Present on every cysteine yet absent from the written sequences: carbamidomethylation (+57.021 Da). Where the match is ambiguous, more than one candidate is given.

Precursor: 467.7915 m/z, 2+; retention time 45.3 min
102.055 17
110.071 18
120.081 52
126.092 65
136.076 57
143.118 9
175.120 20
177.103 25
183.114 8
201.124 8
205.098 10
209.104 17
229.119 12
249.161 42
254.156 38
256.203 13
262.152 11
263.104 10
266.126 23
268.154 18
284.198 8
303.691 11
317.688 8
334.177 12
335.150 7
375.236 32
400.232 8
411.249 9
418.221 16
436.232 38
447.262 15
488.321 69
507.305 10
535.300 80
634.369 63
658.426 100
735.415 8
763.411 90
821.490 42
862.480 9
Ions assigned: 126.092 [imm. K(ac)-NH3], 136.076 [imm. Y], 143.118 [imm. K(ac)], 175.120 [y1], 249.161 [a2], 262.152 [y2], 375.236 [y3], 411.249 [y6++], 447.262 [b3], 488.321 [y4], 658.426 [y5], 821.490 [y6]
Likeliest peptide: LYK[Acetyl]ILSR
Match probability: 0.99
Mods: acetylation on K3
Precursor error: +3.9 ppm
Matched intensity: 42%
Bond coverage: 6 of 6
Protein match: RQC trigger complex helicase SLH1 (SLH1, P53327)
Location: 988-994
Organism: Saccharomyces cerevisiae
Observed mass: 933.568 Da
Order not fixed by the main ion series: none

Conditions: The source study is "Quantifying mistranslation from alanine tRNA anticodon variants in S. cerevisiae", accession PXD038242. Material from Saccharomyces cerevisiae was analysed. Bead-beating lysis, reduction/alkylation, LysC digestion (or Sulfo-NHS acetylation plus trypsin for Lys variants), C18 stage-tip desalting; C18 nanoLC 95-min gradient, Orbitrap Eclipse data-dependent HCD MS/MS. Experimental condition: material: cells; medium: medium lacking leucine and uracil. Proteolysis: trypsin. Fragmentation: HCD; instrument: Orbitrap Eclipse.